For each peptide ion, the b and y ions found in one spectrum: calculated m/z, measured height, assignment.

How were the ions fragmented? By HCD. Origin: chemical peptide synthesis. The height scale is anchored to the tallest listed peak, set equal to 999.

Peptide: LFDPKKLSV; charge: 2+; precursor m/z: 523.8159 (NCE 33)
[118.086, 70] (y1+)
[205.118, 200] (y2+)
[261.160, 280] (b2+)
[336.226, 669] (y6++)
[376.187, 230] (b3+)
[393.740, 110] (y7++)
[446.297, 180] (y4+)
[465.276, 30] (b8++)
[467.274, 230] (y8++)
[574.392, 90] (y5+)
[671.445, 999] (y6+)
[729.429, 110] (b6+)
[786.472, 290] (y7+)
[842.513, 90] (b7+)
[929.545, 20] (b8+)
[933.540, 100] (y8+)

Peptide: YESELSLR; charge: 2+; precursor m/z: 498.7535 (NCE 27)
[175.119, 40] (y1+)
[288.203, 20] (y2+)
[293.113, 460] (b2+)
[375.235, 130] (y3+)
[380.145, 40] (b3+)
[488.319, 170] (y4+)
[509.188, 10] (b4+)
[617.362, 90] (y5+)
[704.394, 999] (y6+)
[833.436, 160] (y7+)

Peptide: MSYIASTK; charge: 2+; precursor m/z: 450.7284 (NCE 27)
[147.113, 40] (y1+)
[219.080, 200] (b2+)
[248.160, 60] (y2+)
[335.193, 90] (y3+)
[341.692, 30] (y6++)
[382.143, 50] (b3+)
[406.230, 300] (y4+)
[519.314, 300] (y5+)
[682.377, 649] (y6+)
[769.409, 999] (y7+)

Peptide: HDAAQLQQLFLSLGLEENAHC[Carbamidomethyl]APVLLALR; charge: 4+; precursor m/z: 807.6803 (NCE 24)
[262.117, 10] (b5++)
[318.659, 40] (b6++)
[382.688, 50] (b7++)
[446.717, 200] (b8++)
[503.259, 260] (b9++)
[523.226, 80] (b5+)
[575.332, 10] (y10++)
[576.793, 240] (b10++)
[585.408, 20] (y5+)
[633.336, 110] (b11++)
[636.310, 80] (b6+)
[676.852, 120] (b12++)
[692.714, 10] (y19+++)
[732.393, 40] (y13++)
[761.904, 60] (b14++)
[764.369, 80] (b7+)
[779.431, 10] (y21+++)
[781.529, 40] (y7+)
[796.914, 140] (y14++)
[853.456, 190] (y15++)
[881.967, 999] (y16++)
[882.968, 270] (b16++)
[892.427, 150] (b8+)
[938.509, 230] (y17++)
[982.025, 500] (y18++)
[1005.511, 160] (b9+)
[1012.597, 20] (y9+)
[1038.567, 290] (y19++)
[1112.101, 310] (y20++)
[1152.580, 90] (b10+)
[1168.643, 70] (y21++)
[1224.092, 10] (b22++)
[1232.673, 30] (y22++)
[1265.664, 10] (b11+)

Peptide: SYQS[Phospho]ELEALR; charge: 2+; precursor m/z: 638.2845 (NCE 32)
[175.119, 579] (y1+)
[251.103, 420] (b2+)
[288.203, 330] (y2+)
[359.240, 869] (y3+)
[379.161, 120] (b3+)
[488.283, 999] (y4+)
[513.237, 170] (y8++)
[594.768, 80] (y9++)
[601.367, 819] (y5+)
[730.409, 509] (y6+)
[897.408, 500] (y7+)

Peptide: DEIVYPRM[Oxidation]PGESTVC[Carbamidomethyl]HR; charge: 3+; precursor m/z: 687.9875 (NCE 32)
[175.119, 190] (y1+)
[245.077, 999] (b2+)
[286.142, 20] (y4++)
[312.178, 20] (y2+)
[336.666, 20] (y5++)
[358.161, 519] (b3+)
[457.229, 140] (b4+)
[472.209, 50] (y3+)
[473.214, 10] (y8++)
[521.740, 10] (y9++)
[571.277, 50] (y4+)
[595.258, 10] (y10++)
[620.293, 30] (b5+)
[672.325, 60] (y5+)
[673.309, 70] (y11++)
[721.835, 759] (y12++)
[759.357, 130] (y6+)
[803.367, 649] (y13++)
[852.901, 669] (y14++)
[873.446, 20] (b7+)
[888.399, 50] (y7+)
[909.443, 180] (y15++)
[945.421, 20] (y8+)
[1042.474, 90] (y9+)
[1189.509, 20] (y10+)

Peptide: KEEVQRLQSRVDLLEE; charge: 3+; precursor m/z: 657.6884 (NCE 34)
[148.060, 380] (y1+)
[258.145, 30] (b2+)
[277.103, 60] (y2+)
[385.711, 20] (b6++)
[387.187, 20] (b3+)
[390.187, 20] (y3+)
[627.849, 30] (b10++)
[679.375, 40] (y11++)
[734.897, 819] (b12++)
[743.405, 80] (y12++)
[791.439, 270] (b13++)
[792.939, 240] (y13++)
[847.981, 340] (b14++)
[857.460, 729] (y14++)
[912.502, 230] (b15++)
[921.981, 999] (y15++)
[1201.642, 30] (y10+)

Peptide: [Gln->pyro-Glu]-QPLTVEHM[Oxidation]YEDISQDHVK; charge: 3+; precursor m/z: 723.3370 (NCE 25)
[147.113, 120] (y1+)
[209.092, 160] (b2+)
[246.181, 80] (y2+)
[313.666, 30] (y5++)
[322.176, 20] (b3+)
[357.182, 140] (y6++)
[383.240, 80] (y3+)
[413.725, 210] (y7++)
[423.224, 350] (b4+)
[468.218, 20] (b8++)
[471.238, 180] (y8++)
[498.267, 110] (y4+)
[522.292, 120] (b5+)
[535.759, 170] (y9++)
[549.750, 20] (b9++)
[614.271, 80] (b10++)
[617.291, 30] (y10++)
[626.326, 190] (y5+)
[651.335, 919] (b6+)
[671.785, 140] (b11++)
[713.358, 999] (y6+)
[759.338, 210] (y12++)
[788.394, 30] (b7+)
[823.859, 529] (y13++)
[826.442, 200] (y7+)
[873.394, 440] (y14++)
[923.917, 330] (y15++)
[935.429, 100] (b8+)
[941.469, 380] (y8+)
[961.915, 60] (b16++)
[980.459, 130] (y16++)
[1011.449, 70] (b17++)
[1070.511, 120] (y9+)
[1098.492, 100] (b9+)
[1227.535, 90] (b10+)
[1233.575, 40] (y10+)
[1342.562, 290] (b11+)
[1455.646, 30] (b12+)